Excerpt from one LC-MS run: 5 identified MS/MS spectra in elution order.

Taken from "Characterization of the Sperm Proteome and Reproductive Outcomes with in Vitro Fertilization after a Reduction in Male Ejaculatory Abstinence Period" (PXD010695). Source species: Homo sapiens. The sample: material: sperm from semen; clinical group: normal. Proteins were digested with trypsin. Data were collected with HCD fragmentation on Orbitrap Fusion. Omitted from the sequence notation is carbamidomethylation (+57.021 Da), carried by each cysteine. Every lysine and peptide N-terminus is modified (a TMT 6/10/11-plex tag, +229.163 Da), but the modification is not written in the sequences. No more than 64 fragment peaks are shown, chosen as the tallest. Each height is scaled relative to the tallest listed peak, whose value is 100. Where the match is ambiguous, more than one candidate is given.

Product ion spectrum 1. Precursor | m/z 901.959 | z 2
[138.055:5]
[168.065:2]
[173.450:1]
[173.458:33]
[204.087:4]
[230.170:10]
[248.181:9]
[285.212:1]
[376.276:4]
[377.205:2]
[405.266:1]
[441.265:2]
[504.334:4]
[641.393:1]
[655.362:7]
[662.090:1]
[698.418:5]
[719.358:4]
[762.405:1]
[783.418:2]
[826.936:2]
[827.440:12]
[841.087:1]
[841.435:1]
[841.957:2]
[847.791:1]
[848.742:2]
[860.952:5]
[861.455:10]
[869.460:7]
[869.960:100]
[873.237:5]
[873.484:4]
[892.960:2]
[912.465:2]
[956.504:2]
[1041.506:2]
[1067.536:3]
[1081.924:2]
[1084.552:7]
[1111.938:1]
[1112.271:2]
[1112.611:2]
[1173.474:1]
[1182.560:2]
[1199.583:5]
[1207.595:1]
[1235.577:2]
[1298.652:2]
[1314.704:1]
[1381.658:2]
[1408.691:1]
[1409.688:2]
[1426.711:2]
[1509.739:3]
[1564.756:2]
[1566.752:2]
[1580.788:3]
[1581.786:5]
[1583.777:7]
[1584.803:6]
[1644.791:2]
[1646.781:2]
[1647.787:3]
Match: M[Oxidation]QVDQEEGHQK - 90%
Modified residues: oxidation on M1
Explained intensity: 52%
Order not fixed by the main ion series: none
Ion assignments: [(376.28, "y_1"), (504.33, "y_2"), (641.39, "y_3"), (698.42, "y_4"), (956.50, "y_6"), (1084.55, "y_7"), (1199.58, "y_8"), (1298.65, "y_9"), (1426.71, "y_10"), (377.21, "b_1"), (719.36, "b_4"), (1067.54, "y_7-NH3"), (1182.56, "y_8-NH3"), (1408.69, "y_10-H2O"), (1409.69, "y_10-NH3"), (441.27, "b_2-CH4SO"), (655.36, "b_4-CH4SO"), (783.42, "b_5-CH4SO"), (912.47, "b_6-CH4SO"), (1041.51, "b_7-CH4SO"), (1235.58, "b_9-CH4SO"), (869.96, "prec-CH4SO²⁺"), (892.96, "prec-H2O²⁺"), (230.17, "intact tag")]

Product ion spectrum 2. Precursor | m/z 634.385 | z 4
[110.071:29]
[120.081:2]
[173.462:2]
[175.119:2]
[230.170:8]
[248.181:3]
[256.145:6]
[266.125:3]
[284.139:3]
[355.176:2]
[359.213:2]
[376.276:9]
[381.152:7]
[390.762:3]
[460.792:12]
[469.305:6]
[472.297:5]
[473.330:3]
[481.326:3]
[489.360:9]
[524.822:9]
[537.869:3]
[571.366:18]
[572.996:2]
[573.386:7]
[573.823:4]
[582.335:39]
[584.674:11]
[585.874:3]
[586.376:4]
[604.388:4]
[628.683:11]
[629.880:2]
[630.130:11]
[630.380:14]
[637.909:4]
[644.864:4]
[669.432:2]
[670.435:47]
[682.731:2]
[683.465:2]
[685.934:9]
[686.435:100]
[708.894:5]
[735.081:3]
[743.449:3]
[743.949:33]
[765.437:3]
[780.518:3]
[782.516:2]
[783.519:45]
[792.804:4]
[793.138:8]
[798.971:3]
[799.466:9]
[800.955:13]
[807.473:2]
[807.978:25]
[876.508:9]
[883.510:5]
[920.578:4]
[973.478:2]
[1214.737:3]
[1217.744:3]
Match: EIVVIHQDPEALKDIK - 99%
Modified residues: only the fixed ones
Explained intensity: 80%
Order not fixed by the main ion series: none
Ion assignments: [(376.28, "y_1"), (489.36, "y_2"), (604.39, "y_3"), (481.33, "y_4²⁺"), (537.87, "y_5²⁺"), (573.39, "y_6²⁺"), (637.91, "y_7²⁺"), (686.44, "y_8²⁺"), (743.95, "y_9²⁺"), (807.98, "y_10²⁺"), (876.51, "y_11²⁺"), (584.67, "y_11³⁺"), (359.21, "b_1"), (472.30, "b_2"), (571.37, "b_3"), (670.44, "b_4"), (783.52, "b_5"), (920.58, "b_6"), (460.79, "b_6²⁺"), (524.82, "b_7²⁺"), (582.34, "b_8²⁺"), (682.73, "b_14³⁺"), (586.38, "y_3-H2O"), (798.97, "y_10-H2O²⁺"), (799.47, "y_10-NH3²⁺"), (573.82, "b_8-NH3²⁺"), (629.88, "prec-H2O⁴⁺"), (630.13, "prec-NH3⁴⁺"), (266.13, "HQ internal"), (381.15, "HQD internal"), (883.51, "PEALKD internal"), (110.07, "H immonium"), (230.17, "intact tag"), (630.38, "prec-NH3⁴⁺ 13C")]

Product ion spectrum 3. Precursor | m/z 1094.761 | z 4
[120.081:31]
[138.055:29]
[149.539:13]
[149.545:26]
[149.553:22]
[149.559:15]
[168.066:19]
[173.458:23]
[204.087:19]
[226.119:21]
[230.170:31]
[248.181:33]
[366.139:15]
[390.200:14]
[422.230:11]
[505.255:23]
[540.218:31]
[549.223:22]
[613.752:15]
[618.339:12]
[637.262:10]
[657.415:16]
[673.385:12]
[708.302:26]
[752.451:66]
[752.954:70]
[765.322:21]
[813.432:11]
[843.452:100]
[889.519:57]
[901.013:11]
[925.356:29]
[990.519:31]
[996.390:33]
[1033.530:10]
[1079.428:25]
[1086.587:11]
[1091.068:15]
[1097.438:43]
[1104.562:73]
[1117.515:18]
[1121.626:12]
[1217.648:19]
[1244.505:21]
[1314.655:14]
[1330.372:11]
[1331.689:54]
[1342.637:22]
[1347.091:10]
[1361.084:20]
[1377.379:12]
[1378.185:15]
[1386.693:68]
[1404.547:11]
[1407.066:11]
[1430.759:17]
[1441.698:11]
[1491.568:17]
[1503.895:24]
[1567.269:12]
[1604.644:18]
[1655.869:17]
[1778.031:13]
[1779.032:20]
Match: CCSAGCATFCSLPNDKEGSCPQVNINFPQLGLCR - 99%
Modified residues: only the fixed ones
Explained intensity: 53%
Order not fixed by the main ion series: C2-S3, P13-C20, P21-Q22, P28-Q29, G31-R34
Ion assignments: [(505.26, "y_4"), (618.34, "y_5"), (843.45, "y_7"), (422.23, "y_7²⁺"), (990.52, "y_8"), (1104.56, "y_9"), (1217.65, "y_10"), (1331.69, "y_11"), (1430.76, "y_12"), (1655.87, "y_14"), (1386.69, "y_22²⁺"), (390.20, "b_1"), (637.26, "b_3"), (708.30, "b_4"), (765.32, "b_5"), (925.36, "b_6"), (996.39, "b_7"), (1097.44, "b_8"), (1244.51, "b_9"), (1404.55, "b_10"), (1491.57, "b_11"), (1604.64, "b_12"), (1361.08, "b_20²⁺"), (1314.66, "y_11-NH3"), (1378.19, "y_22-NH3²⁺"), (1079.43, "b_8-H2O"), (226.12, "PQ internal"), (813.43, "PNDKE internal"), (120.08, "F immonium"), (230.17, "intact tag")]

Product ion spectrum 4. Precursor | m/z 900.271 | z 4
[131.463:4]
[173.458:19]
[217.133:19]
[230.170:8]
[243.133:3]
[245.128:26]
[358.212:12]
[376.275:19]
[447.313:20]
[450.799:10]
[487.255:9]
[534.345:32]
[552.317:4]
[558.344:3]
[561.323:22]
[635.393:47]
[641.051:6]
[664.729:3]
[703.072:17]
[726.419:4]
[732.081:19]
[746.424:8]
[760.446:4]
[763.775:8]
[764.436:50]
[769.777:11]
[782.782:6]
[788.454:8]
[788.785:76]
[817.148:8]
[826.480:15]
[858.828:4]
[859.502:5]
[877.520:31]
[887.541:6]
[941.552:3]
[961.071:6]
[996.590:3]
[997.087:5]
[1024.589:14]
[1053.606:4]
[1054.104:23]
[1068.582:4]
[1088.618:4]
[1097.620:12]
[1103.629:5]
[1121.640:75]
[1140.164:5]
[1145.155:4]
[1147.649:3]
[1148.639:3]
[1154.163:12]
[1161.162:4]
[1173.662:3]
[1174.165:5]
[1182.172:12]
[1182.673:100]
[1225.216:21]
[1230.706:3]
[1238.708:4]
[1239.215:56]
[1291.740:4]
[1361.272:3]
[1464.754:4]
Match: KVVDNTTAKEFADSLGIPFLETSAK - 99%
Modified residues: only the fixed ones
Explained intensity: 86%
Order not fixed by the main ion series: K1-D4, N5-T6, T7-E10
Ion assignments: [(376.28, "y_1"), (447.31, "y_2"), (534.35, "y_3"), (635.39, "y_4"), (764.44, "y_5"), (877.52, "y_6"), (1024.59, "y_7"), (1121.64, "y_8"), (561.32, "y_8²⁺"), (1291.74, "y_10"), (450.80, "b_4²⁺"), (558.34, "b_6²⁺"), (887.54, "b_10²⁺"), (961.07, "b_11²⁺"), (641.05, "b_11³⁺"), (996.59, "b_12²⁺"), (664.73, "b_12³⁺"), (1054.10, "b_13²⁺"), (703.07, "b_13³⁺"), (1097.62, "b_14²⁺"), (732.08, "b_14³⁺"), (1154.16, "b_15²⁺"), (769.78, "b_15³⁺"), (1182.67, "b_16²⁺"), (788.79, "b_16³⁺"), (1239.22, "b_17²⁺"), (826.48, "b_17³⁺"), (858.83, "b_18³⁺"), (1361.27, "b_19²⁺"), (859.50, "y_6-H2O"), (1103.63, "y_8-H2O"), (552.32, "y_8-H2O²⁺"), (1088.62, "b_14-H2O²⁺"), (1145.16, "b_15-H2O²⁺"), (1173.66, "b_16-H2O²⁺"), (1174.17, "b_16-NH3²⁺"), (1230.71, "b_17-NH3²⁺"), (217.13, "PF-CO internal"), (243.13, "LE internal"), (245.13, "PF internal"), (358.21, "IPF internal"), (487.26, "PFLE internal"), (230.17, "intact tag"), (997.09, "b_12²⁺ 13C")]

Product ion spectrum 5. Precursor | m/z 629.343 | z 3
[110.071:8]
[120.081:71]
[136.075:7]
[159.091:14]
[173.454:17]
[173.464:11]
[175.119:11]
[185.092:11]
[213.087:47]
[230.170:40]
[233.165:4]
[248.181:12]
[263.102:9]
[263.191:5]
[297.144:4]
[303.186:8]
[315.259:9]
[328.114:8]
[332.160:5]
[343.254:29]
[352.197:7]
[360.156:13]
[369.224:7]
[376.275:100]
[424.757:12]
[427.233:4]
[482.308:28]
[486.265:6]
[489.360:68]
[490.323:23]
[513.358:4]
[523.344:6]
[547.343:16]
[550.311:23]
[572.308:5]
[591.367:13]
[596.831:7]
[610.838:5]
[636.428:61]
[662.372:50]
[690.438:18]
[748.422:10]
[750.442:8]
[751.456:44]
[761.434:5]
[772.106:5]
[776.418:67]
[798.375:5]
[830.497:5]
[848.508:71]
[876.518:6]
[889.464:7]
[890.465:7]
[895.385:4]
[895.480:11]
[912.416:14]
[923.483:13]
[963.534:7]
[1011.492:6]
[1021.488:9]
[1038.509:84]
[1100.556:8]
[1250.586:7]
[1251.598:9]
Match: IFGDNFDPDFIK - 99%
Modified residues: only the fixed ones
Explained intensity: 73%
Order not fixed by the main ion series: none
Ion assignments: [(376.28, "y_1"), (489.36, "y_2"), (636.43, "y_3"), (751.46, "y_4"), (848.51, "y_5"), (424.76, "y_5²⁺"), (963.53, "y_6"), (343.25, "b_1"), (490.32, "b_2"), (547.34, "b_3"), (662.37, "b_4"), (776.42, "b_5"), (923.48, "b_6"), (1038.51, "b_7"), (1250.59, "b_9"), (830.50, "y_5-H2O"), (1021.49, "b_7-NH3"), (315.26, "a_1"), (748.42, "a_5"), (185.09, "DP-CO internal"), (213.09, "DP internal"), (263.10, "FD internal"), (328.11, "DPD internal"), (360.16, "FDP internal"), (120.08, "F immonium"), (230.17, "intact tag"), (1251.60, "b_9 13C")]